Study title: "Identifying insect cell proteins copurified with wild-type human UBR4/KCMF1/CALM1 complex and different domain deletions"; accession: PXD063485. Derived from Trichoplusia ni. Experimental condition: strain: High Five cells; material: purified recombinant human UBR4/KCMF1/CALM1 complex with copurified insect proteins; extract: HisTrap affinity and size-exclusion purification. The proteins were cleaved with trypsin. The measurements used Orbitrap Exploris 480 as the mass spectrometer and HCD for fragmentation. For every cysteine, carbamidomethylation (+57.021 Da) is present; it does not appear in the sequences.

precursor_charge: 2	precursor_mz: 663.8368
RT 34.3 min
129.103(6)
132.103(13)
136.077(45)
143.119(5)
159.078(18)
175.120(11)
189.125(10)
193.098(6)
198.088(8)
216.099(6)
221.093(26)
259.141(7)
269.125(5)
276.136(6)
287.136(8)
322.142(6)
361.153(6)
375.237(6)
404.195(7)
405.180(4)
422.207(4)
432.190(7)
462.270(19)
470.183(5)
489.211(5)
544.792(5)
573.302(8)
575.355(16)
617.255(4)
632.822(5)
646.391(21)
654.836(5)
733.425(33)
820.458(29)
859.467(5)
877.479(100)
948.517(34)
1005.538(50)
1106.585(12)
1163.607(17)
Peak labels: 136.077: immonium Y | 159.078: int. GT | 175.120: y1 | 193.098: a2 | 198.088: int. GTG-H2O | 216.099: int. GTG | 221.093: b2 | 287.136: int. GTGA | 322.142: b3 | 361.153: b4-H2O | 375.237: y3 | 432.190: b5-H2O | 462.270: y4 | 489.211: b6-H2O | 544.792: y12-H2O²⁺ | 573.302: y13-H2O²⁺ | 575.355: y5 | 646.391: y6 | 654.836: precursor-H2O²⁺ | 733.425: y7 | 820.458: y8 | 859.467: y9-H2O | 877.479: y9 | 948.517: y10 | 1005.538: y11 | 1106.585: y12 | 1163.607: y13
Leading candidate: YGTGAGSSALSSLR
Assignment confidence: 0.99
Formula: C55H91N17O21
Mass error: +1.1 ppm
Share of listed intensity explained: 86%
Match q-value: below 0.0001
Protein match: HECT-type E3 ubiquitin transferase (LOC113492745, A0A7E5VD20)
Position in protein: 32-45
Protein's organism: Trichoplusia ni